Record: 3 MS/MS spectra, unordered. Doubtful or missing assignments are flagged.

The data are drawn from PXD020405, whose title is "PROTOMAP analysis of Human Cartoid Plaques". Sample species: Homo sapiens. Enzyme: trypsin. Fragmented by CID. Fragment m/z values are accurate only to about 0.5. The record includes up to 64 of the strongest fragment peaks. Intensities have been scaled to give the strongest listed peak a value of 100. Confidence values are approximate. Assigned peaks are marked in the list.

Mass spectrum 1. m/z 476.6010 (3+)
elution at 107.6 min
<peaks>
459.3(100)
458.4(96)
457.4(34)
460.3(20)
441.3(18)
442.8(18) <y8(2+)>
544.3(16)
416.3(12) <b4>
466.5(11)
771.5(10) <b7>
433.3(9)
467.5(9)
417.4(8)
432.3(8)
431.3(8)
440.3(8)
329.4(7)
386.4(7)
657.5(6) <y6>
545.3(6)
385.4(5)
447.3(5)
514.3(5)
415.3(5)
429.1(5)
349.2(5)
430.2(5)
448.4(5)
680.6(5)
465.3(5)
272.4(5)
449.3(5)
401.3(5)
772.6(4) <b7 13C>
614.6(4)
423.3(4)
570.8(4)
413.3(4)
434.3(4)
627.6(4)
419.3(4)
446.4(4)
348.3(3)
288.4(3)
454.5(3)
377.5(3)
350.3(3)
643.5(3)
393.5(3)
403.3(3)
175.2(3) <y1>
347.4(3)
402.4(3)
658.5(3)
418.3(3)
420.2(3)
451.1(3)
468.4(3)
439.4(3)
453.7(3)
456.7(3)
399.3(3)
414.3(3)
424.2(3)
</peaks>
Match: GTEQELIGLLQAR (50%)

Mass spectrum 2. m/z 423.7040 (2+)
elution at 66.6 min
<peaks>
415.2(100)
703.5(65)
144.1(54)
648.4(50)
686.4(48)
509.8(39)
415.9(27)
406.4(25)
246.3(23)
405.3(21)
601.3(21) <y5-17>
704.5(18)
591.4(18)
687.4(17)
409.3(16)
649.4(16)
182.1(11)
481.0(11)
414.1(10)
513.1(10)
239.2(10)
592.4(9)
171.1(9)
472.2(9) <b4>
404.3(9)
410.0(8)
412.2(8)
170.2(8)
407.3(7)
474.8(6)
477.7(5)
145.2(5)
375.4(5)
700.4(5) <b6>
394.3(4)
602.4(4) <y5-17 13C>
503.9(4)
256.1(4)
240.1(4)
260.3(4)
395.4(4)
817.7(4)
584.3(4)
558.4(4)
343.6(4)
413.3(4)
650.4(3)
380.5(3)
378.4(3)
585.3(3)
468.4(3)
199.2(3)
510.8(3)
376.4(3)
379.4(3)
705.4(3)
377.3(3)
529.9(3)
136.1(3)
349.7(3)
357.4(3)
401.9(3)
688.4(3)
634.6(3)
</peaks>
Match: PMNELDK (55%)

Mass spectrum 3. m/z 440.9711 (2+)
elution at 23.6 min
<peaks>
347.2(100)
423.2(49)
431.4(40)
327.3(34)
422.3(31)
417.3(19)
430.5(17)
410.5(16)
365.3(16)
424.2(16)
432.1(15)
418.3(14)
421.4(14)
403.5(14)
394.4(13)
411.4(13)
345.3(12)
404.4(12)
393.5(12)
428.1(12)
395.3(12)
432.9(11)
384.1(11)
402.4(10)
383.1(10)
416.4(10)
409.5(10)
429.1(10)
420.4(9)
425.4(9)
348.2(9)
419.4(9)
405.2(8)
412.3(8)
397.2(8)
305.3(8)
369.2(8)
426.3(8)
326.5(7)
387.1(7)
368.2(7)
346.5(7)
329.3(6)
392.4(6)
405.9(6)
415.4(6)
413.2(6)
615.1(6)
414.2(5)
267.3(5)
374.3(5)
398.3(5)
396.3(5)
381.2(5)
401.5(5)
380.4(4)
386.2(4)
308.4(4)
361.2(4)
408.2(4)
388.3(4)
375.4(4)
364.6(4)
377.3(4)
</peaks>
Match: no reliable match